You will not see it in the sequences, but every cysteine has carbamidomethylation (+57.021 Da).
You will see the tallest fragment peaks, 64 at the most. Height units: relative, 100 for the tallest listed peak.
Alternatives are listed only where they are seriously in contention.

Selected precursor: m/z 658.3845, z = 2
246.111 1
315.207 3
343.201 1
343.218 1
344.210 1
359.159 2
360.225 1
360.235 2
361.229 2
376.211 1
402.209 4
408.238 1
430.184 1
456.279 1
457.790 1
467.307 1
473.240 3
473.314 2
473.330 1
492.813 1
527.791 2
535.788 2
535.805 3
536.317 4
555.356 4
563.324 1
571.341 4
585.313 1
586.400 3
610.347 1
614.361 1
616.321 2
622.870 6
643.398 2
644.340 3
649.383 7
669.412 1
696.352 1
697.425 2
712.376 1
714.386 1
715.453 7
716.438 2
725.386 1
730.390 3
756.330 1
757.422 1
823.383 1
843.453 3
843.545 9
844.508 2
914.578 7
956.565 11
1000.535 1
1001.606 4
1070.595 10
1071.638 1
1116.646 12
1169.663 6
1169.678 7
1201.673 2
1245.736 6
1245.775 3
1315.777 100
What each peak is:
| m/z | ion |
|---|---|
| 360.225 | y3 +NVK |
| 473.314 | y4 +I |
| 586.400 | y5 +I |
| 715.453 | y6 +E |
| 843.545 | y7 +K |
| 914.578 | y8 +A |
| 457.790 | y8++ |
| 1001.606 | y9 +S |
| 1116.646 | y10 +D |
| 622.870 | y11++ +K |
| 402.209 | b4 |
| 473.240 | b5 +A |
| 730.390 | b7 +KE |
| 843.453 | b8 +I |
| 956.565 | b9 +I |
| 1070.595 | b10 +N |
| 535.805 | b10++ |
| 1169.663 | b11 +V |
| 343.201 | y3-NH3 |
| 456.279 | y4-NH3 |
| 697.425 | y6-H2O |
| 614.361 | y11-NH3++ |
| 712.376 | b7-H2O |
| 649.383 | precursor-H2O++ |
| 1315.777 | precursor |
Candidate: AKDSAKEIINVK
Posterior probability: 0.99
PTMs: none
Calculated monoisotopic mass: 1314.7507 Da
Precursor error: +2.8 ppm
Bond coverage: 11 of 11
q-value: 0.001
Neutral mass: 1314.754 Da
Stretches of unproven order: none

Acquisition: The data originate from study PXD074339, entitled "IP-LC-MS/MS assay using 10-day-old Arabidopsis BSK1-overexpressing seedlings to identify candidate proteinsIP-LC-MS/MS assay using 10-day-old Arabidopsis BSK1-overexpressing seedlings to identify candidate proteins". Taxonomy: Arabidopsis thaliana. Recorded for this sample: material: seedlings; time: 10 days; extract: anti-GFP immunoprecipitation. Cleavage enzyme: trypsin. Instrument: timsTOF Pro, CID.